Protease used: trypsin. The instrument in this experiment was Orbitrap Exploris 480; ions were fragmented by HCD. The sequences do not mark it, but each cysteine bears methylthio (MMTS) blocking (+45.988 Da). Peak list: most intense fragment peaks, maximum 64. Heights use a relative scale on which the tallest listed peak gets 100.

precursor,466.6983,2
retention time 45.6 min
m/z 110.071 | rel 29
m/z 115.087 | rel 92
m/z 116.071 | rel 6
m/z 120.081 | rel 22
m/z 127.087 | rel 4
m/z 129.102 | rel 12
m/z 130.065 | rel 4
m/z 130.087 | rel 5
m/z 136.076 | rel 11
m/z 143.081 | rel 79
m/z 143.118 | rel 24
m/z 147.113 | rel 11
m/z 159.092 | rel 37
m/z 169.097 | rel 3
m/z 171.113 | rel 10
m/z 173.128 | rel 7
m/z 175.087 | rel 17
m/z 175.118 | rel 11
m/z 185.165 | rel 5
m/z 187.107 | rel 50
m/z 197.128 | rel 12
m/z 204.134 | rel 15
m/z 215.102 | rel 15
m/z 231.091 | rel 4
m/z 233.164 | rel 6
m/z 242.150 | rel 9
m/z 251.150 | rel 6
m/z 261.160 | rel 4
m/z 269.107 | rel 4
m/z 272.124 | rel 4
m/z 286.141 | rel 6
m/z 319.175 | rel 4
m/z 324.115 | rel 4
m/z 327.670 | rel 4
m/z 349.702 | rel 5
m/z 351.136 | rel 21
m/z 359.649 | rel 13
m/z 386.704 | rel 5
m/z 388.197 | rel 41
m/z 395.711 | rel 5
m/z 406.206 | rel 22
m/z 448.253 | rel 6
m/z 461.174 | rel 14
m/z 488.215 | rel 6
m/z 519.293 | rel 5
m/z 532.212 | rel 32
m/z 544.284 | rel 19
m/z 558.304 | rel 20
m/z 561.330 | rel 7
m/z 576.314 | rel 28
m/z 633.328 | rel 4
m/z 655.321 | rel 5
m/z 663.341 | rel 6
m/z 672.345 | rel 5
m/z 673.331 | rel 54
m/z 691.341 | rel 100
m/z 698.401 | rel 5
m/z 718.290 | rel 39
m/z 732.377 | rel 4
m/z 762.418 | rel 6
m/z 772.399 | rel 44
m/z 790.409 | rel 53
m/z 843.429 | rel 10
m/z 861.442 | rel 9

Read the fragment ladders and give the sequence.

In neutral form, the 2+ precursor at m/z 466.6983 has a mass of 931.382 Da.

y ions read from the C-terminal end; the starting point is water plus a proton (19.018):
y1 175.118: +156.100 = R
y2 324.115: +148.997 = C(+45.99)
y3 461.174: +137.059 = H
y4 532.212: +71.038 = A
y5 718.290: +186.078 = W
Final y -> MH+: 214.10 = a gap that may be D + V (this step gives no order)

These steps get as far as <214.10>WAHCR, leaving the gaps open.

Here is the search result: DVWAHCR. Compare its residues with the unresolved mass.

DV weighs 214.095, for the gap of 214.10.
Total: 931.379 Da calculated, 931.382 Da from the precursor.

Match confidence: 99%
Assignments:
110.071  H immonium
159.092  W immonium
175.118  y1
187.107  a2
215.102  b2
324.115  y2
351.136  y5-17(2+)
359.649  y5(2+)
461.174  y3
532.212  y4
718.290  y5